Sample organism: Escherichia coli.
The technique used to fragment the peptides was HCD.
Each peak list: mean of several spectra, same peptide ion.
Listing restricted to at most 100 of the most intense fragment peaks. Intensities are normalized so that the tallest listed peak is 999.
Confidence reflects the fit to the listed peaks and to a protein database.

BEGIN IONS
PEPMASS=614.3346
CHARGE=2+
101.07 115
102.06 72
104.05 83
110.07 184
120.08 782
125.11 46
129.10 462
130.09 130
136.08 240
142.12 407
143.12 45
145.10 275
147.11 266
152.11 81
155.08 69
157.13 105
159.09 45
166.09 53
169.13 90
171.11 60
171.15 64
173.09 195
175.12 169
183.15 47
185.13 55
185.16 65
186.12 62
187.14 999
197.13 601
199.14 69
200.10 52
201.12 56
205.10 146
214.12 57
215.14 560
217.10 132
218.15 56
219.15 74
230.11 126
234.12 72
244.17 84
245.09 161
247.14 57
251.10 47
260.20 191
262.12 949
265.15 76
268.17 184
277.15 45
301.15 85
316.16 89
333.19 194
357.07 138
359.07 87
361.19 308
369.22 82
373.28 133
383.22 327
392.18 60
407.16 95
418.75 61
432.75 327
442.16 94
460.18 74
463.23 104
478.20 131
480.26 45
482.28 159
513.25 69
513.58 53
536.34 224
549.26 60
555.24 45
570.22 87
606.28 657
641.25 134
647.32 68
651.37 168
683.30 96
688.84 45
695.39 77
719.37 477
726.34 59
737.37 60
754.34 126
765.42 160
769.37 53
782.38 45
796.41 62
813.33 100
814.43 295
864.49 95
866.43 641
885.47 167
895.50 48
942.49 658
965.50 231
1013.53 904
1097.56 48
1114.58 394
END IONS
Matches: {"ITAGAYDYILK": "firm, 99%"}
Residues whose order the peaks leave open: none
Peak assignments: y_1-H2O 129.10 | y_1-NH3 130.09 | imm Y 136.08 | y_1 147.11 | a_2 187.14 | b_2-H2O 197.13 | int. AGA 200.10 | b_2 215.14 | int. TAG 230.11 | y_2 260.20 | b_3-H2O 268.17 | int. TAGA 301.15 | y_3 373.28 | int. DYI 392.18 | int. GAYD 407.16 | int. YDY 442.16 | y_8-NH3²⁺ 463.23 | y_4 536.34 | int. YDYI 555.24 | y_5 651.37 | y_6 814.43 | y_7 885.47 | y_8 942.49 | y_9 1013.53 | y_10 1114.58